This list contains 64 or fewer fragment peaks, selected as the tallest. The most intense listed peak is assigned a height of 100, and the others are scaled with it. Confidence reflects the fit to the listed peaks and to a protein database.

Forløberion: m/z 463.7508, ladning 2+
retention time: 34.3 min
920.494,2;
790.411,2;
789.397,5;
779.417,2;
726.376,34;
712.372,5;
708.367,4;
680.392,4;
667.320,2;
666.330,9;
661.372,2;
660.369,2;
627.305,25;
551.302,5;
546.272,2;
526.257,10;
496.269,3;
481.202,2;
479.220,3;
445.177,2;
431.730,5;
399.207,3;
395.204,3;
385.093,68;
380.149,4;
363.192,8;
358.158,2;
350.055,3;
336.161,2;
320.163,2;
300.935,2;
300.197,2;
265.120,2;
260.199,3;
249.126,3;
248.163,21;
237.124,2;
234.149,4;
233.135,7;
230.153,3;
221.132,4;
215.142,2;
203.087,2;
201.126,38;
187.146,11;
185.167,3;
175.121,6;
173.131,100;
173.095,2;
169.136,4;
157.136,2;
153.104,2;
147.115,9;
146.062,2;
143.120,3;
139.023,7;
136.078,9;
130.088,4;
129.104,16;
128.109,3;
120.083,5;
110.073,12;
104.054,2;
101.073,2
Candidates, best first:
1. SLVTYDTK (firm, 99%)
Elemental formula: C41H67N9O15; Source protein: Xaa-Pro dipeptidyl-peptidase (KII88_07125, A0AB35G0V8); Protein positions: 163-170; Precursor neutral mass: 925.487 Da; Order not shown by the fragments: S1-L2
Peak assignments: 173.131 [a2+], 201.126 [b2+], 726.376 [y6+], 627.305 [y5+], 248.163 [y2+], 129.104 [y1-H2O+], 526.257 [y4+], 136.078 [immonium Y], 147.115 [y1+], 363.192 [y3+], 380.149 [int(TYD)], 130.088 [y1-NH3+], 708.367 [y6-H2O+], 230.153 [y2-H2O+], 479.220 [int(VTYD)], 237.124 [int(TY-CO)], 265.120 [int(TY)], 481.202 [int(TYDT)], 300.197 [b3+]

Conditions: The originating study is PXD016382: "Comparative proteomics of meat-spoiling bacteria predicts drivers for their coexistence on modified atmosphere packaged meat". Recorded for this sample: material: bacterial cells; medium: meat simulation medium; time: exponential growth phase. Proteins were subjected to digestion with trypsin. These are HCD spectra acquired on Q Exactive HF-X.